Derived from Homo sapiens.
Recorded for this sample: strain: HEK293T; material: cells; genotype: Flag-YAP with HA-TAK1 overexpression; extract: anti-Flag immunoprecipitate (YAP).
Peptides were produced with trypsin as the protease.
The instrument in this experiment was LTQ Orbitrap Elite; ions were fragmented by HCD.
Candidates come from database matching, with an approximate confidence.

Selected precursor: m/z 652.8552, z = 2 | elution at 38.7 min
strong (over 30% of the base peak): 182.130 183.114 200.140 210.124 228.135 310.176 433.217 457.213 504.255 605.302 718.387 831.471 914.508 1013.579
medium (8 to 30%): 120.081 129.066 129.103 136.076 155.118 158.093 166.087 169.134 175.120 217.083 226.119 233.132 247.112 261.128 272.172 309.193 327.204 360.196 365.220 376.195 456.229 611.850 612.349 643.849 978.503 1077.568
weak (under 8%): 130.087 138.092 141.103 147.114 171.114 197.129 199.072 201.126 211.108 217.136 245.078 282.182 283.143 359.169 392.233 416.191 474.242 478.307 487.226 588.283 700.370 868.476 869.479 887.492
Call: QVVM[+15.9949]LLTAGSGGR, 0.99
Modifications: oxidation on M4
Precursor mass error: +3.1 ppm
Cleavages seen: 9 of 12
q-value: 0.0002
Precursor neutral mass: 1303.696 Da
Peak labels: {"int AG": 129.066, "y1-NH3": 158.093, "y1": 175.120, "a2": 200.140, "b2-H2O": 210.124, "b2-NH3": 211.108, "b2": 228.135, "int M[+15.9949]L-CO": 233.132, "int VM[+15.9949]": 247.112, "int M[+15.9949]L": 261.128, "b3-H2O": 309.193, "b3-NH3": 310.176, "b3": 327.204, "y4-NH3": 359.169, "int VM[+15.9949]L": 360.196, "y4": 376.195, "y5-NH3": 416.191, "y5": 433.217, "b4-H2O": 456.229, "b4-NH3": 457.213, "b4": 474.242, "y6-NH3": 487.226, "y6": 504.255, "y7": 605.302, "prec-H2O²⁺": 643.849, "y8-H2O": 700.370, "y8": 718.387, "y9": 831.471, "y10-CH4SO": 914.508, "y10": 978.503, "y11-CH4SO": 1013.579, "y11": 1077.568}